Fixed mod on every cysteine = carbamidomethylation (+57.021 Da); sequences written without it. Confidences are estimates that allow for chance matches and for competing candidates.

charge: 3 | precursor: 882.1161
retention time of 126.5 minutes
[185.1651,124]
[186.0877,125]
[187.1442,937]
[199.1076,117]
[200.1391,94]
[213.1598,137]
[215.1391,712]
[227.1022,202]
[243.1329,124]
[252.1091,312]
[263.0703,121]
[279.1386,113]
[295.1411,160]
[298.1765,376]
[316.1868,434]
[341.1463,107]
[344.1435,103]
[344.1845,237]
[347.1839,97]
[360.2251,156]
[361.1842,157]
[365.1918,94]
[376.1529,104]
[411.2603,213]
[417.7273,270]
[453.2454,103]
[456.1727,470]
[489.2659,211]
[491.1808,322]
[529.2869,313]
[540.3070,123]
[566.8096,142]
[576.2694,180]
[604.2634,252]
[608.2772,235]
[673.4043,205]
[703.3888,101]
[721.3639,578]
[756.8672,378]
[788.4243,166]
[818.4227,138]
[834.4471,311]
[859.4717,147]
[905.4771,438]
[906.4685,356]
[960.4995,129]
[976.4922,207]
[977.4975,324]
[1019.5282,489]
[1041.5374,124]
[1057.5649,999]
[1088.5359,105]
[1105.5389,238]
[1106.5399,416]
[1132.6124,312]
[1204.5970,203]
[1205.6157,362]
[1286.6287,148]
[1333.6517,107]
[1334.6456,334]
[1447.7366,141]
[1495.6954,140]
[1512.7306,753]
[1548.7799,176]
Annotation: y9 = 1057.56, y13 = 1512.73, b6 = 721.36, b9 = 1019.53, PEND internal = 456.17, b8 = 905.48, y13²⁺ = 756.87, y9²⁺ = 529.29, b10 = 1132.61, b2 = 252.11, b7 = 834.45, b7²⁺ = 417.73, b5 = 608.28, y5 = 673.40, PE internal = 227.10, y6 = 788.42, b6²⁺ = 361.18, y11 = 1286.63, y7 = 859.47, b10²⁺ = 566.81, y13-NH3 = 1495.70, AN internal = 186.09, LE internal = 243.13, PT internal = 199.11, PEN internal = 341.15, b8²⁺ = 453.25, b3-H2O = 347.18, b3 = 365.19
Suggested sequence: HNLENLLANLPENDPTADELRQK
Posterior probability: 0.99
Modified residues: none; Chemical formula: C112H182N34O40; Calculated monoisotopic mass: 2643.3253 Da; Share of listed intensity explained: 48%; Bonds covered: 13 of 22; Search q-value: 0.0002; Source protein: Nuclear anchorage protein 1 (anc-1, Q9N4M4); Organism: Caenorhabditis elegans; Neutral mass: 2643.326 Da; Order not fixed by the main ion series: H1-N2, E4-N5, P11-E12, N13-D14, P15-T16, E19-K23
Probable co-eluting peptide: TITLEVEASDTIENVK, 2+, precursor 881.46. Ions: b2 = 215.14, b3 = 316.19, y3 = 360.23, y4 = 489.27, y7 = 818.42, y9 = 976.49, y10 = 1105.54, y12 = 1333.65

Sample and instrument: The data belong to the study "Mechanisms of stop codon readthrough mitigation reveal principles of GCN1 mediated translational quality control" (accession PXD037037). Species listed for the study: Caenorhabditis elegans and Homo sapiens. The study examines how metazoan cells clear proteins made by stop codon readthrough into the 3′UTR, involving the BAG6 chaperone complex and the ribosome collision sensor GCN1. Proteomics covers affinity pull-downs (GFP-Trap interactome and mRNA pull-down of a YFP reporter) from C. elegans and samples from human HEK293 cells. The peptides result from digestion with trypsin. These are HCD spectra acquired on Q Exactive HF.